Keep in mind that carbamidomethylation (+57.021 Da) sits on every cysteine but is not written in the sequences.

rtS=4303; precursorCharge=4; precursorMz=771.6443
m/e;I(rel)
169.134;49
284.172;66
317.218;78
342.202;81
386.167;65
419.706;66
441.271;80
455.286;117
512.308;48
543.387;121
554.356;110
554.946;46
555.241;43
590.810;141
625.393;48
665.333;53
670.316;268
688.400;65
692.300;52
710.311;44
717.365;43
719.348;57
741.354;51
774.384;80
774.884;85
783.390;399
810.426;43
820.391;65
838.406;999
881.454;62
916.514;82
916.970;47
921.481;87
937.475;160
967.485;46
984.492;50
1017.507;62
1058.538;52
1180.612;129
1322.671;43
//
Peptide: PTTAPNHPPAPVPSSNPVASNLVPAPSSDHK
Confidence in the match: fairly confident, 90%
Close rivals: none close
Chemical formula: C135H211N39O44; Calculated monoisotopic mass: 3082.5472 Da; Error: +0.3 ppm; Intensity explained: 70%; Bond coverage: 12 of 30; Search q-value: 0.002; Protein: Transcriptional activator/repressor MOT3 (MOT3, P54785); Residues: 313-343; Measured neutral mass: 3082.548 Da; Order not fixed by the main ion series: P1-H7, P8-A10, P11-V12, P13-N16, P17-V18, S20-N21, P26-D29, H30-K31
Peaks accounted for:
m/z 284.172: y_2
m/z 386.167: int PSSN
m/z 419.706: y_8(2+)
m/z 555.241: int PAPSSD
m/z 590.810: b_12(2+)
m/z 670.316: y_6
m/z 717.365: b_15-H2O(2+)
m/z 719.348: b_7
m/z 741.354: y_7
m/z 774.384: b_16-H2O(2+)
m/z 774.884: b_16-NH3(2+)
m/z 783.390: b_16(2+)
m/z 820.391: y_8-H2O
m/z 838.406: y_8
m/z 881.454: b_18(2+)
m/z 916.970: b_19(2+)
m/z 937.475: y_9
m/z 984.492: b_10
m/z 1017.507: b_21(2+)
m/z 1180.612: b_12
m/z 1322.671: y_13

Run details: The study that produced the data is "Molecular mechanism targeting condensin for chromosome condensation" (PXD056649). Species: Saccharomyces cerevisiae. Enzymatic digestion was performed using trypsin. Acquired on Orbitrap Fusion Lumos.